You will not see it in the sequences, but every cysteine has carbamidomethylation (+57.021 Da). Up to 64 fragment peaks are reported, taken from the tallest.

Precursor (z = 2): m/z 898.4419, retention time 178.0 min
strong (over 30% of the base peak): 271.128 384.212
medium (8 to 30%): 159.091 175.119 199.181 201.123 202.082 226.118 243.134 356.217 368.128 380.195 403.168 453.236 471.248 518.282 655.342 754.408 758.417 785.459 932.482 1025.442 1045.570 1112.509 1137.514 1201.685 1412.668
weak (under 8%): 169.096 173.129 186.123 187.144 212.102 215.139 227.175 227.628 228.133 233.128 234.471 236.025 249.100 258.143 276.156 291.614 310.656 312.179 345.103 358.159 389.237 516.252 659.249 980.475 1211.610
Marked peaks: [(173.129, "int. LS-CO"), (199.181, "int. LL-CO"), (201.123, "int. LS"), (202.082, "int. SN"), (227.175, "int. LL"), (243.134, "a2"), (258.143, "y2-H2O"), (271.128, "b2"), (276.156, "y2"), (356.217, "a3"), (380.195, "int. HEL"), (384.212, "b3"), (389.237, "y3"), (453.236, "b4-H2O"), (471.248, "b4"), (518.282, "y4"), (655.342, "y5"), (754.408, "y6"), (980.475, "y8-NH3"), (1025.442, "b9-NH3"), (1112.509, "y9"), (1211.610, "y10"), (1412.668, "y12")]
Call: (fo)-ELLSNVDQDVHELEK, probability 90%
Elemental formula: C76H122N20O30
Calculated mass: 1794.8636 Da
Precursor mass error: +3.2 ppm
Protein match: Rho guanine nucleotide exchange factor 2 (Arhgef2, Q60875)
Organism: Mus musculus
Precursor neutral mass: 1794.869 Da
Order not shown by the fragments: E1-L2, D7-D9, E14-K15

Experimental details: The origin of the sample is Mus musculus. Digested with trypsin. Instrument used: Q Exactive. Fragmentation used: HCD.